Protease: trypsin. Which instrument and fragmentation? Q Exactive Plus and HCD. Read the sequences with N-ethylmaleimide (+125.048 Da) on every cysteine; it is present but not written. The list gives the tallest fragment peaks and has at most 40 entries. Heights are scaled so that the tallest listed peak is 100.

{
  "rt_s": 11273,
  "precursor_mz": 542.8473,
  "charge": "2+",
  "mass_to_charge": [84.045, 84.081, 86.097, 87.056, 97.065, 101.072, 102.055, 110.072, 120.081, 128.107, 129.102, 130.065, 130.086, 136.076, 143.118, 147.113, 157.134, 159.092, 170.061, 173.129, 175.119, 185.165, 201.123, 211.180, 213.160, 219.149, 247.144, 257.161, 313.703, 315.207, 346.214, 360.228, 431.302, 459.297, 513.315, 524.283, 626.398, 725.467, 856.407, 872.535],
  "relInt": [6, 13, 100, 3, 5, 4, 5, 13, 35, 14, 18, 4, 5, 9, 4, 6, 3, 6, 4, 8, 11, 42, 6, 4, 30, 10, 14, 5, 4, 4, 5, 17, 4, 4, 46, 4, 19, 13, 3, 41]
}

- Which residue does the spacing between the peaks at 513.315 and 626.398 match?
  The gap is 113.083, which matches leucine or isoleucine (L/I), residue mass 113.084.

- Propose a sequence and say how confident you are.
  IVFVLPIAGR
Reliability: near certain, 99%

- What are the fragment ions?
  86.097 immonium L/I, 513.315 y5, 185.165 a2, 872.535 y8, 120.081 immonium F, 213.160 b2, 626.398 y6, 360.228 b3, 247.144 internal-VF, 725.467 y7, 175.119 y1, 219.149 internal-VF-28, 346.214 internal-VFV, 257.161 y5^2, 431.302 a4, 313.703 y6^2, 459.297 b4

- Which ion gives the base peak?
  The ion immonium L/I gives the peak at m/z 86.097; it corresponds to the immonium ion of leucine or isoleucine.